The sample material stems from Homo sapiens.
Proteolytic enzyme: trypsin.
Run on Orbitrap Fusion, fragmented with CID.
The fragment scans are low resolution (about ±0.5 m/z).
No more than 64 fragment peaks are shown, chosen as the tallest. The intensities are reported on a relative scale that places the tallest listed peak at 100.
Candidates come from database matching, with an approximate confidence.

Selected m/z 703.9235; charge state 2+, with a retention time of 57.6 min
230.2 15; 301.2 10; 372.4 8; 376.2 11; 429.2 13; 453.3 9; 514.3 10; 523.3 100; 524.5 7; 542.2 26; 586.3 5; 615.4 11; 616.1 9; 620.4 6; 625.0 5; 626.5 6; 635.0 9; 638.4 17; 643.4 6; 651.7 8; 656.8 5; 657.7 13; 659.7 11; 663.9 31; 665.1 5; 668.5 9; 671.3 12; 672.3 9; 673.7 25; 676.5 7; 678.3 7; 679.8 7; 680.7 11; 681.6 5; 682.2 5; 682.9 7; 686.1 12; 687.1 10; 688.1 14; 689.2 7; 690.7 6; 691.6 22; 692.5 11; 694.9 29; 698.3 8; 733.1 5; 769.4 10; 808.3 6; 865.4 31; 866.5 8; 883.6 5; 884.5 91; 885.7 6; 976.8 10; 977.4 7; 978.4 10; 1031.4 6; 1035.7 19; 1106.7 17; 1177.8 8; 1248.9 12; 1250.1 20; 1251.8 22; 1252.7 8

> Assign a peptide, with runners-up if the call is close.
[TMT6plex]-AAGIGK[Acetyl]DFK[TMT6plex]
P(correct): 0.99
Other contenders: none in contention

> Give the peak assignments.
y2+: 523.3
b7+: 884.5
y5+: 865.4
precursor-H2O++: 694.9
b4+: 542.2
y7+: 1035.7
y8+: 1106.7
y3+: 638.4
b3+: 429.2
y1+: 376.2
b6+: 769.4
b1+: 301.2
b2+: 372.4
y4+: 808.3
y3-H2O+: 620.4

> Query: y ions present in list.
y1, y2, y3, y4, y5, y7 and y8.